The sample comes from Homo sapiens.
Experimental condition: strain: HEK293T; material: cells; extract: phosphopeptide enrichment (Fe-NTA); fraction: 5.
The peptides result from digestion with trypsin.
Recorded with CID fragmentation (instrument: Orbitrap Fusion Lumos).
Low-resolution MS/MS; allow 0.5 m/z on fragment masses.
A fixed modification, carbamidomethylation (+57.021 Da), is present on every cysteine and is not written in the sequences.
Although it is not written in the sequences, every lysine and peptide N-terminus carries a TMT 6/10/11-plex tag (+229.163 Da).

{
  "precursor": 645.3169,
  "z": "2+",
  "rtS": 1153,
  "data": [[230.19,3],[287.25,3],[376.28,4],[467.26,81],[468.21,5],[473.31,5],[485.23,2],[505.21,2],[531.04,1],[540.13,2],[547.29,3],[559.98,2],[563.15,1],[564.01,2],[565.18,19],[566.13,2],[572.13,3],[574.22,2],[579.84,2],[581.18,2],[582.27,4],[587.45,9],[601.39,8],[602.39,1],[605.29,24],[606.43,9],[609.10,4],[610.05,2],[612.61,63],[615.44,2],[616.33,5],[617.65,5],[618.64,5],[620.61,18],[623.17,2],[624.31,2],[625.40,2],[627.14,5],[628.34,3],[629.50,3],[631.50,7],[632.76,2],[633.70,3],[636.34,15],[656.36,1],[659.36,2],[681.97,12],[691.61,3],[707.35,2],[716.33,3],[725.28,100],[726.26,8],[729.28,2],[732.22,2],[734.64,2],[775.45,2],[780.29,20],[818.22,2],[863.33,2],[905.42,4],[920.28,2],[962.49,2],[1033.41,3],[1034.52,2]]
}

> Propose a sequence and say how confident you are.
GPT[+79.9663]PPAMGPR (confident)

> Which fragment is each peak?
- y(7), 725.28
- b(1), 287.25
- b(3), 565.18
- y(9)-H3PO4, 905.42
- b(3)-H3PO4, 467.26
- b(3)-H2O, 547.29
- b(7)-H3PO4, 863.33
- precursor-H2O++, 636.34
- b(3)-H3PO4 isotope, 468.21
- b(3) isotope, 566.13
- y(7) isotope, 726.26

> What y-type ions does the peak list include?
y7.

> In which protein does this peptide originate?
MAP7 domain-containing protein 1 (MAP7D1, Q3KQU3), residues 95 to 104.

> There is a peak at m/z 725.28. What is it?
The ion observed at m/z 725.28 is y(7). It represents the last 7 residues (PPAMGPR), charge 1+.

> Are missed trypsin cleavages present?
No, none.